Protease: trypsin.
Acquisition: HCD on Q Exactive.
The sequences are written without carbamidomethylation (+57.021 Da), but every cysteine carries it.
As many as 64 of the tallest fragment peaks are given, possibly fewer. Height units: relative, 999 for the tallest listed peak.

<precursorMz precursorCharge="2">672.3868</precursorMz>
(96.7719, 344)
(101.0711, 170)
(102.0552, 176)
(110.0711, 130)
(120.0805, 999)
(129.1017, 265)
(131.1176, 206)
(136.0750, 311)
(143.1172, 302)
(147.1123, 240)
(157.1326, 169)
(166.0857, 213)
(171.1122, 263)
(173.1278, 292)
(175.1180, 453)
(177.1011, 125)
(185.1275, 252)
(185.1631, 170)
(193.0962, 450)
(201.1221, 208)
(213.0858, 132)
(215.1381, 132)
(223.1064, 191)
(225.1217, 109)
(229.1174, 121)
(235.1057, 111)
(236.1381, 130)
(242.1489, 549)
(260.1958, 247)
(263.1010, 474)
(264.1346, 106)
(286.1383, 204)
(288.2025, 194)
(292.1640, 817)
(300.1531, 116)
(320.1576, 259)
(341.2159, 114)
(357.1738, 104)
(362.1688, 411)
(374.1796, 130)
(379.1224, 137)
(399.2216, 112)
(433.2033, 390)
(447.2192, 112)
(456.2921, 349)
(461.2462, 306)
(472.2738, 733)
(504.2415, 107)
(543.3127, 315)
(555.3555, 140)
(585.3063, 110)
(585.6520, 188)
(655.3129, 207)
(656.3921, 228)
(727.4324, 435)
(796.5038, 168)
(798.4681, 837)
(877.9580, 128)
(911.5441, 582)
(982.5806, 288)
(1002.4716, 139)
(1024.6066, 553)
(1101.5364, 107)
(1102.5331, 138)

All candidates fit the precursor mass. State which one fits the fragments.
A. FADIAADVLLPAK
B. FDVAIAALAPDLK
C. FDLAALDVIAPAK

The answer is B, FDVAIAALAPDLK. Matching the b and y ions to the spectrum gives 2 for A, 12 for B and 3 for C.

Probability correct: 90%
Assignments: 120.0805 immonium F, 129.1017 y1-18, 147.1123 y1, 235.1057 a2, 260.1958 y2, 263.1010 b2, 286.1383 int DVA, 362.1688 b3, 399.2216 int DVAI, 433.2033 b4, 472.2738 y4, 543.3127 y5, 656.3921 y6, 727.4324 y7, 798.4681 y8, 911.5441 y9, 982.5806 y10